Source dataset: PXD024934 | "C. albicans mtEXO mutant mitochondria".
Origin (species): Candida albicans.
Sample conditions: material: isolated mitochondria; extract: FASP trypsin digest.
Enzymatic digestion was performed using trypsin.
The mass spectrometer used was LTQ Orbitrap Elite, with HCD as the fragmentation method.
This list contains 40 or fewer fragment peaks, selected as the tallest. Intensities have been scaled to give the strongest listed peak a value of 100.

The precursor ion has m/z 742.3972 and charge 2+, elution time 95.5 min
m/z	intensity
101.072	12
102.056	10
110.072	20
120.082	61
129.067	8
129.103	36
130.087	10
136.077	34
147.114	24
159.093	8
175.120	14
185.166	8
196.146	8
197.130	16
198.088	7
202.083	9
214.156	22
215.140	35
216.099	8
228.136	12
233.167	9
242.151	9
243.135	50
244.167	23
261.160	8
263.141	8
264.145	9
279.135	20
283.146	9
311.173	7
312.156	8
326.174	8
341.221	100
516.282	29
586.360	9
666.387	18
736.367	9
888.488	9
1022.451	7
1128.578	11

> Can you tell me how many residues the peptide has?
It has 13 residues.

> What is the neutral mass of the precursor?
It is 1482.780 Da, since (m/z − 1.00728) × 2 gives that value.

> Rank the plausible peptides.
IEINSNFPIDPPK (very high)

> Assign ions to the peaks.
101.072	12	?
102.056	10	imm. E
110.072	20	?
120.082	61	imm. F
129.067	8	?
129.103	36	y1-H2O
130.087	10	y1-NH3
136.077	34	?
147.114	24	y1
159.093	8	?
175.120	14	?
185.166	8	?
196.146	8	?
197.130	16	?
198.088	7	?
202.083	9	internal NS
214.156	22	?
215.140	35	a2
216.099	8	?
228.136	12	internal IN
233.167	9	?
242.151	9	?
243.135	50	b2
244.167	23	y2
261.160	8	?
263.141	8	?
264.145	9	?
279.135	20	?
283.146	9	?
311.173	7	?
312.156	8	?
326.174	8	internal PID
341.221	100	y3
516.282	29	?
586.360	9	?
666.387	18	y6
736.367	9	?
888.488	9	?
1022.451	7	?
1128.578	11	y10